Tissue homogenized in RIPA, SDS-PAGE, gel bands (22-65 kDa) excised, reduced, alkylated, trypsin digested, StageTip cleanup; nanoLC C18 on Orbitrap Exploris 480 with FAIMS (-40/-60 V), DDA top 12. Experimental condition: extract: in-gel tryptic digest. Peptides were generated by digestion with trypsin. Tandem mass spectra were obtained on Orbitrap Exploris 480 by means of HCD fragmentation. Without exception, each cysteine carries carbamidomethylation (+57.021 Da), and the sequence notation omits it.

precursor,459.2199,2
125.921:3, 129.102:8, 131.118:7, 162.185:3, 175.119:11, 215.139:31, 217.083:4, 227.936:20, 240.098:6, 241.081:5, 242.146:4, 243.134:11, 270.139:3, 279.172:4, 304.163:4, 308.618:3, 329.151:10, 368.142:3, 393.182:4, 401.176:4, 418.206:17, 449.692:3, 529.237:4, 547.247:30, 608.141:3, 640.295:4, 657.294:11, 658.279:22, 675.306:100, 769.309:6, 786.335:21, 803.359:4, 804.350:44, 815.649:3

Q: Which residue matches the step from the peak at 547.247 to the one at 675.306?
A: Gap 128.059: glutamine (Q), residue mass 128.059.

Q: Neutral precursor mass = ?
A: 916.425 Da. Working: subtract the proton mass 1.00728 from the m/z, then multiply by 2.

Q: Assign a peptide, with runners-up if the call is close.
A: LEQENER
Match confidence: high
Lower-ranked matches: n/a

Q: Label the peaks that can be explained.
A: 675.306: y5+, 804.350: y6+, 215.139: a2+, 547.247: y4+, 658.279: y5-NH3+, 786.335: y6-H2O+, 418.206: y3+, 657.294: y5-H2O+, 243.134: b2+, 175.119: y1+, 329.151: y5-H2O++, 304.163: y2+, 529.237: y4-H2O+, 401.176: y3-NH3+

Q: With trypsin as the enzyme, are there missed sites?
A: Missed sites: 0.

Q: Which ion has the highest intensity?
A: For m/z 675.306, the assignment is y5+: the last 5 residues (QENER), charge 1+.